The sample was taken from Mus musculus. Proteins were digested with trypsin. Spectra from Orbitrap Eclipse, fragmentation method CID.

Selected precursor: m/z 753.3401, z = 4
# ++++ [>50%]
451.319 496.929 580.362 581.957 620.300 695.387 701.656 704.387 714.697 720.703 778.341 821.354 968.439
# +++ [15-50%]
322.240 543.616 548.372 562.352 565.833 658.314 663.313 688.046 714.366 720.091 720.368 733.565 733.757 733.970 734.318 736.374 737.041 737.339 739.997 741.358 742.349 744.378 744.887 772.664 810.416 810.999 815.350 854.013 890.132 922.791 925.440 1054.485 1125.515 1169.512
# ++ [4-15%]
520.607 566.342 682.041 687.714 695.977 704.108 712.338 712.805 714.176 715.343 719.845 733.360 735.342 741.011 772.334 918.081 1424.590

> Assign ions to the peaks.
451.32 = y1, 496.93 = b10(3+), 520.61 = b11(3+), 562.35 = y2-H2O, 565.83 = b7(2+), 580.36 = y2, 695.39 = y3, 695.98 = b15(3+), 712.81 = y10-H3PO4(2+), 734.32 = b16(3+), 736.37 = b10-NH3(2+), 744.89 = b10(2+), 772.66 = b17(3+), 810.42 = y4, 811.00 = b18(3+), 854.01 = b19(3+), 925.44 = y5, 1054.49 = y6, 1169.51 = y7, 1424.59 = y10-H3PO4

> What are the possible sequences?
[TMTpro]-GRLVREDENDAS[Phospho]DDEDDDEK[TMTpro] (99%)

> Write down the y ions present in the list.
y1, y2, y3, y4, y5, y6 and y7.

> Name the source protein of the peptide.
PAX3- and PAX7-binding protein 1 (Paxbp1, P58501), residues 253 to 272.

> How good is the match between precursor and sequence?
The m/z calculates to 753.3406, so the error is -0.7 ppm.

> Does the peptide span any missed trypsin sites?
2, C-terminal to R2 and R5.